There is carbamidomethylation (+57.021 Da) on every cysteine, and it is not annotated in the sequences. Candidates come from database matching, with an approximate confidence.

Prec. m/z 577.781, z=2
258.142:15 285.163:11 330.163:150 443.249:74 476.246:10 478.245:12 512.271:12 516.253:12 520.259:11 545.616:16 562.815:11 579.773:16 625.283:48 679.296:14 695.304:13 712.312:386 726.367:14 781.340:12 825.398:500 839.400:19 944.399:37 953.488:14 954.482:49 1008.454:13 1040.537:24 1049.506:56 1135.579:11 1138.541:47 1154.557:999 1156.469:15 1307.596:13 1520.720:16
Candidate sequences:
1. DK[hydroxyisobutyryl]LSGEYEK [90%]
Mods: hydroxyisobutyrylation on K2
Matched intensity: 83%
Cleavages seen: 5 of 8
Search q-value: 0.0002
Source protein: Heat shock 70 kDa protein 4 (Hspa4, Q61316)
Location: 631-639
Taxon: Mus musculus
Measured neutral mass: 1153.547 Da
Peak identities:
y2-H2O: 258.14
b2: 330.16
b3: 443.25
b4-H2O: 512.27
y8²⁺: 520.26
y5: 625.28
y6: 712.31
y7: 825.40
b8: 1008.45
p: 1154.56

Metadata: The sample under study is from Mus musculus. Sample conditions: material: kidney. Protease: trypsin. Run on timsTOF Pro. Fragment peaks have been charge-reduced to 1+ wherever their charge could be determined.